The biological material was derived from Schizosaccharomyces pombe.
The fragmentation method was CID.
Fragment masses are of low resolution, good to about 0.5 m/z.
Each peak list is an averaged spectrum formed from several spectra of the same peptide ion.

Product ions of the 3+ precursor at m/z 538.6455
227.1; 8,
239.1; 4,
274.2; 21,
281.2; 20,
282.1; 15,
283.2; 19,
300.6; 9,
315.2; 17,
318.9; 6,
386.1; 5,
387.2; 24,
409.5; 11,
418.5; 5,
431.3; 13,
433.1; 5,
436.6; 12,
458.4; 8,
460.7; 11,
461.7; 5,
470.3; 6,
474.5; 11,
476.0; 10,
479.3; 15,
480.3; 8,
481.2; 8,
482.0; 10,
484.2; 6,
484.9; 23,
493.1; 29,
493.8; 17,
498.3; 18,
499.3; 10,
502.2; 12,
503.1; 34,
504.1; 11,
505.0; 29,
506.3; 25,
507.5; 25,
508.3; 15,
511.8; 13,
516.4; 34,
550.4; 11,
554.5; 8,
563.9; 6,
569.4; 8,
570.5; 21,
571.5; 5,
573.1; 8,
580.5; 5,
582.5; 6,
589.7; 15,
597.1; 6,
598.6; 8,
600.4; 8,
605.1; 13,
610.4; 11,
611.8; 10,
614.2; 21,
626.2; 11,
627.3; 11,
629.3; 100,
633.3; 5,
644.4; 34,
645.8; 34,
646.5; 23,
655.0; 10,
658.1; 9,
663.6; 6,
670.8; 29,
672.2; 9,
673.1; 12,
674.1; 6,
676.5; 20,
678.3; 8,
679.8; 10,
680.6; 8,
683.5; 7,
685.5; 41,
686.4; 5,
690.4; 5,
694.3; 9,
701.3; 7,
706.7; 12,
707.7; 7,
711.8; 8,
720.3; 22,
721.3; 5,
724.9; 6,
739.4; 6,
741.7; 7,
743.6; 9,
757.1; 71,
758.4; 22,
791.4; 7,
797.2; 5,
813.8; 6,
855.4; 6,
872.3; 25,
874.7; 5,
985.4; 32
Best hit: ILSSQATNGLIELVR, probability 0.99
PTMs: none
Theoretical neutral mass: 1612.9148 Da
Annotation: y2 274.2, y3 387.2, y4 516.4, y5 629.3, y13^2+ 694.3, b2 227.1, b6 600.4, b7 701.3, b9 872.3, b9^2+ 436.6, b10 985.4, b10^2+ 493.1, b12^2+ 614.2, b13^2+ 670.8, b14^2+ 720.3, y13-H2O^2+ 685.5